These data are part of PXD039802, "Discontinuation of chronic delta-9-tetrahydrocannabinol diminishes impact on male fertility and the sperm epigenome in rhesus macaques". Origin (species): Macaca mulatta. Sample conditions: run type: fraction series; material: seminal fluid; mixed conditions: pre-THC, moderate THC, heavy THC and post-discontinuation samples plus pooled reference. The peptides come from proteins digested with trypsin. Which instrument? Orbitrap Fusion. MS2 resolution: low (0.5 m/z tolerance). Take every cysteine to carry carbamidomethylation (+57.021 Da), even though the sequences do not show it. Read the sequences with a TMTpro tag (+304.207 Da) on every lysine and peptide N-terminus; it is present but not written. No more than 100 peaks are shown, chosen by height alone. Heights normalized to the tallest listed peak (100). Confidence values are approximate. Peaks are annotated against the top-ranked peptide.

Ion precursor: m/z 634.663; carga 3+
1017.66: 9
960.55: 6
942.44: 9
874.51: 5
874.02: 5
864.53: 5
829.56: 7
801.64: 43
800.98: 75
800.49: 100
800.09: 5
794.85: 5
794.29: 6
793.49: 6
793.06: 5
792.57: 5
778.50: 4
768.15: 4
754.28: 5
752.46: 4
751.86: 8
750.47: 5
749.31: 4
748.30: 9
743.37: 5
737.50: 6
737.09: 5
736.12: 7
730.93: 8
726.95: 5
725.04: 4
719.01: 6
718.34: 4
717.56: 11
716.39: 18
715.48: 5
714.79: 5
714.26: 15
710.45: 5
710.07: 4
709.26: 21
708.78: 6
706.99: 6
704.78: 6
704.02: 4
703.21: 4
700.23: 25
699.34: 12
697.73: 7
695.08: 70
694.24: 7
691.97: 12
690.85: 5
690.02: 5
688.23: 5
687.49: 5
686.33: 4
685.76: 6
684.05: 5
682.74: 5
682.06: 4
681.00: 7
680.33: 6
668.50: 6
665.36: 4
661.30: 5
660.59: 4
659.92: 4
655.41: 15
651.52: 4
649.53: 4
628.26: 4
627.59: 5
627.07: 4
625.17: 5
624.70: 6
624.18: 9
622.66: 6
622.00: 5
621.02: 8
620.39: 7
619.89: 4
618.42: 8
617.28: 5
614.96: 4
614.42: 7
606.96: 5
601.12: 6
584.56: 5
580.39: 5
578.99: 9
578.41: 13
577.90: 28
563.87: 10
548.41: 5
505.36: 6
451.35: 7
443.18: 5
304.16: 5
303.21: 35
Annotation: 303.21 [y2]; 748.30 [y6]; 942.44 [y8]; 505.36 [b2]; 716.39 [b4]; 829.56 [b5]; 960.55 [b6]; 1017.66 [b7]; 577.90 [b8^2]; 714.26 [b10^2]; 800.49 [b12^2]; 699.34 [y12^2 or b4-NH3]; 717.56 [b4 isotope]; 749.31 [y6 isotope]
Likeliest peptide: VTPNLMGHLCGN(deam)QR (0.95)
Theoretical neutral mass: 1900.9572 Da
Share of listed intensity explained: 28%
Source protein: Extracellular matrix protein 1 (ECM1, A0A5K1UPK1)
Taxon: Macaca mulatta
Observed mass: 1900.967 Da
Order not fixed by the main ion series: V1-T2, P3-N4, L9-C10, G11-N12, Q13-R14